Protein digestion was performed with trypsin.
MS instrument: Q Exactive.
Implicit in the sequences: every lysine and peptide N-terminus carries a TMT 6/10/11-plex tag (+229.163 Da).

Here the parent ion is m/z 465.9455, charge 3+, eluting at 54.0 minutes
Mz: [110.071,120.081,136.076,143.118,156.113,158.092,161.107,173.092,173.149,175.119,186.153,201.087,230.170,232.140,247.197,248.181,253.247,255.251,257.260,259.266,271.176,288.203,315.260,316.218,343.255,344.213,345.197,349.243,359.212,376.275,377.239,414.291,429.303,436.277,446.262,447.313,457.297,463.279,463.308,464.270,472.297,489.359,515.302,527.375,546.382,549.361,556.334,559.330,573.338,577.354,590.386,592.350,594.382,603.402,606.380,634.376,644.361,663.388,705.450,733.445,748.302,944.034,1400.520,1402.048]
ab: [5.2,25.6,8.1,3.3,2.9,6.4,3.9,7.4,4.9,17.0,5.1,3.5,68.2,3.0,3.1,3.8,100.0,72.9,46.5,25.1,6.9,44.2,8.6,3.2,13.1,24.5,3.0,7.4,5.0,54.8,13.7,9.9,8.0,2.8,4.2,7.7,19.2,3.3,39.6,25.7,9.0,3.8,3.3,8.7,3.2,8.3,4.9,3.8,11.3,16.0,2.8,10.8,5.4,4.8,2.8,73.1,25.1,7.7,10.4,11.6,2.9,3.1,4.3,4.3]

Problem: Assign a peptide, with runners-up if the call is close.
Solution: FSLGVAESK
Probability: 99%
Close rivals: none

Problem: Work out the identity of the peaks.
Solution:
| m/z | ion |
|---|---|
| 120.081 | F immonium |
| 230.170 | whole tag |
| 349.243 | a1 |
| 376.275 | y1 |
| 377.239 | b1 |
| 436.277 | a2 |
| 446.262 | b2-H2O |
| 463.308 | y2 |
| 464.270 | b2 |
| 549.361 | a3 |
| 577.354 | b3 |
| 592.350 | y3 |
| 606.380 | a4 |
| 634.376 | b4 |
| 663.388 | y4 |
| 705.450 | a5 |
| 733.445 | b5 |

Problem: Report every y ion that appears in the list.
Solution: y1, y2, y3 and y4.